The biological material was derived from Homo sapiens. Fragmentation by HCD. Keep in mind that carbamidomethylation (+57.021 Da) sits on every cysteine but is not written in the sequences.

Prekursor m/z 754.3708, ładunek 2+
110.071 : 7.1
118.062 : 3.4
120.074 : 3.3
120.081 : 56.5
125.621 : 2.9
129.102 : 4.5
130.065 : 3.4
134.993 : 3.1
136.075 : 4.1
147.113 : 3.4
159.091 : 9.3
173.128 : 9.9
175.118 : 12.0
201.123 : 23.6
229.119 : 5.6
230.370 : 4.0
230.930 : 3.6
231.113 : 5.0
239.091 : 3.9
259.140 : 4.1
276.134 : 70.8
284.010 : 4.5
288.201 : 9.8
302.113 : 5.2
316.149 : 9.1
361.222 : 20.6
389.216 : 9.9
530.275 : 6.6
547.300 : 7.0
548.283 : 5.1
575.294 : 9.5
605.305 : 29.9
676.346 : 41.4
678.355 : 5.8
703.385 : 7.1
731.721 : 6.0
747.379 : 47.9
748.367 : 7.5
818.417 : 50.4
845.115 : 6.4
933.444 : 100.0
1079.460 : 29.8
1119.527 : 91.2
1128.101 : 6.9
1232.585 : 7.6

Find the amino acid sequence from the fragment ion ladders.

Precursor: m/z 754.3708; charge: 2+; neutral mass: 1506.727 Da.

y ions read from the C-terminal end; the starting point is water plus a proton (19.018):
y1 175.118: +156.100 = R
y2 288.201: +113.083 = L/I
y4 548.283: +260.082 = tentatively E + M, order unknown
y5 605.305: +57.022 = G
y6 676.346: +71.041 = A
y7 747.379: +71.033 = A
y8 818.417: +71.038 = A
y9 933.444: +115.027 = D
y10 1119.527: +186.083 = W
Interval from the last y ion to the full peptide (MH+): 388.21 = a stretch of undetermined residues

With a proton (1.007) as the starting point, the b ladder from the N-terminus reads:
b 276.134: +275.127 = tentatively F + Q, or K + M(+15.99), order unknown
b 389.216: +113.082 = L/I
b 575.294: +186.078 = W

The steps fix {275.127}LWDAAAG{260.082}LR, where a mass stands for residues that they leave open. Leu and Ile weigh the same, so both are written L.

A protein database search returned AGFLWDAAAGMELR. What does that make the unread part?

AGF accounts for the 275.127 gap (calc. 275.127).
ME accounts for the 260.082 gap (calc. 260.083).
Calculated mass 1506.729 Da; observed 1506.727 Da.

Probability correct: 0.99
Peaks accounted for: {"120.081": "imm F", "159.091": "imm W", "175.118": "y1", "276.134": "b3", "288.201": "y2", "302.113": "int WD", "361.222": "a4", "389.216": "b4", "530.275": "y4-H2O", "547.300": "a5", "548.283": "y4", "575.294": "b5", "605.305": "y5", "676.346": "y6", "747.379": "y7", "818.417": "y8", "933.444": "y9", "1119.527": "y10"}